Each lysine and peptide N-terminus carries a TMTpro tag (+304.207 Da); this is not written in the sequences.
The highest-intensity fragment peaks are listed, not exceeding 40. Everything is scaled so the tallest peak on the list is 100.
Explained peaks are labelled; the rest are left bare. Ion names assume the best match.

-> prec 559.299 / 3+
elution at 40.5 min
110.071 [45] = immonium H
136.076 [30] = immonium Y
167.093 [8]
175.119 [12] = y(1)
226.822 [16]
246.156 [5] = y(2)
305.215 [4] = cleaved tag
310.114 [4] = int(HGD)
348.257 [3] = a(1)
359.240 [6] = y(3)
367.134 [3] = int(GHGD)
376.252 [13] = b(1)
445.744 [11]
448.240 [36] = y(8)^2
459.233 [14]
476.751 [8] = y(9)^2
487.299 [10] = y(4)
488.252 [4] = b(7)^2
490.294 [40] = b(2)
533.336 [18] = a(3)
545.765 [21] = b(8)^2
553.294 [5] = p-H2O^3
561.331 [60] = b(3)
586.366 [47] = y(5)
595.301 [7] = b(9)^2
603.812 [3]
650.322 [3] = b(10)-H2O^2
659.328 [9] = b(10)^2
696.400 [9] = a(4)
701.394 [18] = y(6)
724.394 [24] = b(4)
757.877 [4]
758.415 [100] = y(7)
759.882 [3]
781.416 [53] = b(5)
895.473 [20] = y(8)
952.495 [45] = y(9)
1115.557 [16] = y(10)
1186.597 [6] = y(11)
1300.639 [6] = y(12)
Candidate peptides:
* ANAYGHGDVQLAR, probability 99%
Theoretical neutral mass: 1674.8763 Da; Intensity explained: 92%; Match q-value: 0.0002; Measured neutral mass: 1674.875 Da; Residues whose order the peaks leave open: none

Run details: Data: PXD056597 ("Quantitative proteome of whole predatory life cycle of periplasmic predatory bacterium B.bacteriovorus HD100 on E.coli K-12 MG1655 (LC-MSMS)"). The origin of the sample is Bdellovibrio bacteriovorus HD100. The sample: strain: HD100 and K-12 MG1655; material: cell pellet; genotype: wild type; medium: Ca/HEPES buffer. Cleaved with trypsin. MS/MS acquired on Orbitrap Fusion Lumos.